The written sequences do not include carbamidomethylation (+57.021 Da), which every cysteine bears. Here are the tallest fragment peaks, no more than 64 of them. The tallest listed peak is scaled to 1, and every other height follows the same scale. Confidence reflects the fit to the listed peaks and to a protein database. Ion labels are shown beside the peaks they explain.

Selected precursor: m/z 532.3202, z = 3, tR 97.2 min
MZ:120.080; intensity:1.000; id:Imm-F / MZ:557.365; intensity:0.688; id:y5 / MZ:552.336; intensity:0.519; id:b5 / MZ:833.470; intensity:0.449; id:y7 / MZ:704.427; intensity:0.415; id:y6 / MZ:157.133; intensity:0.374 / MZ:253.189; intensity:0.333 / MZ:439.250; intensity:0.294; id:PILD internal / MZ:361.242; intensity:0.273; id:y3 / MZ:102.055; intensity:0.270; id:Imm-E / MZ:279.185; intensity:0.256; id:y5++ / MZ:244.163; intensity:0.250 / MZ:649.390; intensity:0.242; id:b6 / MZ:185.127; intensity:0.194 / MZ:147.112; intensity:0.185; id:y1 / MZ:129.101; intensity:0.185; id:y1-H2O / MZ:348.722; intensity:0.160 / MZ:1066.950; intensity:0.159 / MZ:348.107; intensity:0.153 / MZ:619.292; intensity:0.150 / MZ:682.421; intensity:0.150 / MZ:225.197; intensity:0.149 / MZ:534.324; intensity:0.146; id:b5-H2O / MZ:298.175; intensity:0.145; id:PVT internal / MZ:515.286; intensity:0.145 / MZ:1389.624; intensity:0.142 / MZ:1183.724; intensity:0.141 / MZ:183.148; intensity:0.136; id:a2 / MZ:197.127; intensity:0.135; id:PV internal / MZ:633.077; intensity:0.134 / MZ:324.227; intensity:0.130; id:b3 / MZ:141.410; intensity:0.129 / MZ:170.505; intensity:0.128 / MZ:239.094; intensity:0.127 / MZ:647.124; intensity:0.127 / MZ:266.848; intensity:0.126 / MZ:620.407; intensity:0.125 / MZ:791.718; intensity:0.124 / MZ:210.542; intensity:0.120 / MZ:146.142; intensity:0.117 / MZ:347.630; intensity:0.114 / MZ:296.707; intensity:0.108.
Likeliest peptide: LPILDPLEFPVTIK
Reliability: very strong
Modified residues: none | Bond coverage: 8 of 13 | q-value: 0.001

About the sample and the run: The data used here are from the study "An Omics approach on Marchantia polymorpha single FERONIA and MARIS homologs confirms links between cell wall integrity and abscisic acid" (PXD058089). The sample was taken from Marchantia polymorpha. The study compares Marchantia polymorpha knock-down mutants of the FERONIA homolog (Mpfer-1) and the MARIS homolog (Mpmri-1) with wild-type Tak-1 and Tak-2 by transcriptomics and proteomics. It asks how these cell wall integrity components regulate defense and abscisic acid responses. Recorded for this sample: run type: fraction series; material: thallus with rhizoids; pooled conditions: Tak-1, Tak-2, Mpfer-1, Mpmri-1; extract: strong cation exchange fractionation; fraction: SCX fraction 7. Protease: trypsin. How were the spectra acquired? On Q Exactive Plus, using HCD.